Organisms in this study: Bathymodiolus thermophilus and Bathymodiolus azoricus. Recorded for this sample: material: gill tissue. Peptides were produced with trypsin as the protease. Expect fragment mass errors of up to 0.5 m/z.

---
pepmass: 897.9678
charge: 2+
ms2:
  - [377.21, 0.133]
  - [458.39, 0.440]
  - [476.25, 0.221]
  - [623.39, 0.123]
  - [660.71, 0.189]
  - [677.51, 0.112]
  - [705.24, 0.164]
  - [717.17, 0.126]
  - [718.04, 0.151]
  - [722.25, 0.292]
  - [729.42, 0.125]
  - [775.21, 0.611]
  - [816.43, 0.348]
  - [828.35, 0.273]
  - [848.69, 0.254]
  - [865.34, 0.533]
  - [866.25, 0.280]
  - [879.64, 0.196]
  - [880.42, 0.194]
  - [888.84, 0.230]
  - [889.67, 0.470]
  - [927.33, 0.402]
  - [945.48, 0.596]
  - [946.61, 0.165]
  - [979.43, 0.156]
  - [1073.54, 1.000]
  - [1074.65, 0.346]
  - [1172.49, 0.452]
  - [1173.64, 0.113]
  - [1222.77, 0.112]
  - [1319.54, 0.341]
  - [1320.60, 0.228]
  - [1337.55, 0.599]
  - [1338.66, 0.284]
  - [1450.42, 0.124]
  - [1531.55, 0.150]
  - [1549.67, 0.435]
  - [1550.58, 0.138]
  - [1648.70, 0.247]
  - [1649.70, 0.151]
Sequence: VFNDFVKENEDLVVK (0.99)
PTMs: none
Chemical formula: C82H127N19O26
Error: +0.6 ppm
Share of listed intensity explained: 72%
Observed mass: 1793.921 Da
Annotated peaks:
y(4)+ 458.39
y(7)+ 816.43
y(8)+ 945.48
y(9)+ 1073.54
y(10)+ 1172.49
y(11)+ 1319.54
y(12)++ 718.04
y(14)++ 848.69
b(4)+ 476.25
b(5)+ 623.39
b(6)+ 722.25
b(8)+ 979.43
b(10)+ 1222.77
b(11)+ 1337.55
b(12)+ 1450.42
b(13)+ 1549.67
b(14)+ 1648.70
b(6)-NH3+ 705.24
y(13)++ or b(13)++ 775.21
b(13)-H2O+ or y(13)-NH3+ 1531.55
p-H2O++ 888.84
y(8)+ isotope 946.61
y(9)+ isotope 1074.65
y(10)+ isotope 1173.64
b(11)+ isotope 1338.66
b(13)+ isotope 1550.58
b(14)+ isotope 1649.70